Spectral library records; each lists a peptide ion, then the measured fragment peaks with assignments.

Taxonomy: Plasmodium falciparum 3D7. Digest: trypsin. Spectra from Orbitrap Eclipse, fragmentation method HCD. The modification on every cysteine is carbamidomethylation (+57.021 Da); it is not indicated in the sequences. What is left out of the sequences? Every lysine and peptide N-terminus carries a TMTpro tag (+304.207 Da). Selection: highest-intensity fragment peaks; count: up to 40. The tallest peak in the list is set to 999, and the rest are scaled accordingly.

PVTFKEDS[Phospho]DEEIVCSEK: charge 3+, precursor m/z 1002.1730
<peaks>
peak 173.1497 / 107,
peak 179.1695 / 110,
peak 181.5850 / 999,
peak 230.1702 / 690,
peak 232.1770 / 155,
peak 233.1803 / 263,
peak 305.2147 / 796 tag ion,
peak 388.2886 / 308,
peak 419.2576 / 174,
peak 451.3209 / 809 y1,
peak 473.3419 / 350 a2,
peak 501.3367 / 577 b2,
peak 580.3640 / 238 y2,
peak 591.8823 / 111,
peak 602.3843 / 346 b3,
peak 652.3959 / 115,
peak 667.3958 / 528 y3,
peak 713.4162 / 258 b7 2+,
peak 721.4584 / 127 a4,
peak 748.4283 / 130,
peak 749.4533 / 170 b4,
peak 805.4422 / 191 b9-H3PO4 2+,
peak 814.9495 / 102,
peak 827.4266 / 741 y4,
peak 863.4915 / 384,
peak 925.4890 / 101,
peak 926.4954 / 527 y5,
peak 934.4839 / 272 b11-H3PO4 2+,
peak 934.9846 / 509 b11-H3PO4 2+ iso1,
peak 969.8487 / 556,
peak 976.1867 / 154,
peak 977.5257 / 113,
peak 991.0262 / 106 b12-H3PO4 2+,
peak 991.5275 / 170 b12-H3PO4 2+ iso1,
peak 1039.5792 / 115 y6,
peak 1040.5721 / 120,
peak 1297.6642 / 126 y8,
peak 1373.2128 / 100,
peak 1374.2024 / 383,
peak 1900.6500 / 95
</peaks>
Estimated confidence: 0.99